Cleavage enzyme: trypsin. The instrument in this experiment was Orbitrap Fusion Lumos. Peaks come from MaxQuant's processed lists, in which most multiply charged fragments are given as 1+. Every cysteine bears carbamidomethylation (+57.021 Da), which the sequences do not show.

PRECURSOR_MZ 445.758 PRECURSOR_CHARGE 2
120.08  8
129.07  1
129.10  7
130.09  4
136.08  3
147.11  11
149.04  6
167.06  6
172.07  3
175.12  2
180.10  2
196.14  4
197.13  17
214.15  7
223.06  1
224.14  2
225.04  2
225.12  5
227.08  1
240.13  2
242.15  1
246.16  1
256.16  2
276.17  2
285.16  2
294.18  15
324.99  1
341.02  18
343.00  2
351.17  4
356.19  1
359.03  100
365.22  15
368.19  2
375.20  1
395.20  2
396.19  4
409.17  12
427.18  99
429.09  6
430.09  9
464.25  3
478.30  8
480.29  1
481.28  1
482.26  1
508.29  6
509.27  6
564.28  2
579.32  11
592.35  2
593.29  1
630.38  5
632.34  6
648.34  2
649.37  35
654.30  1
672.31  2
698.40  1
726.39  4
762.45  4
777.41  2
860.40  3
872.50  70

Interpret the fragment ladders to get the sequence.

A precursor at m/z 445.758 with charge 2+ means a neutral mass of 889.501 Da.

The y-ion series, read from the C-terminus, with a start of 19.018 (water plus a proton):
y1 147.11: +128.09 = K
y2 294.18: +147.07 = F
y3 365.22: +71.04 = A
y4 478.30: +113.08 = L/I
y5 592.35: +114.05 = N
y6 649.37: +57.02 = G
y7 762.45: +113.08 = L/I
From the last y ion to the whole peptide (MH+): 128.06 = Q

Matched peptide: QLGNIAFK. Calculated mass: 889.502 Da. The masses do not tell L from I, so that choice is not read from the ladders.

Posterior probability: 99%
Fragment matches: 649.37 y6, 365.22 y3, 294.18 y2, 579.32 b6-H2O, 147.11 y1, 478.30 y4, 120.08 Imm-F, 214.15 a2, 129.10 y1-H2O, 632.34 y6-NH3, 509.27 b5-NH3, 508.29 b5-H2O, 225.12 b2-NH3, 396.19 b4-NH3, 726.39 b7-H2O, 762.45 y7, 130.09 y1-NH3, 592.35 y5, 395.20 b4-H2O, 276.17 y2-H2O, 224.14 b2-H2O, 285.16 int. LGN, 356.19 int. GNIA, 242.15 b2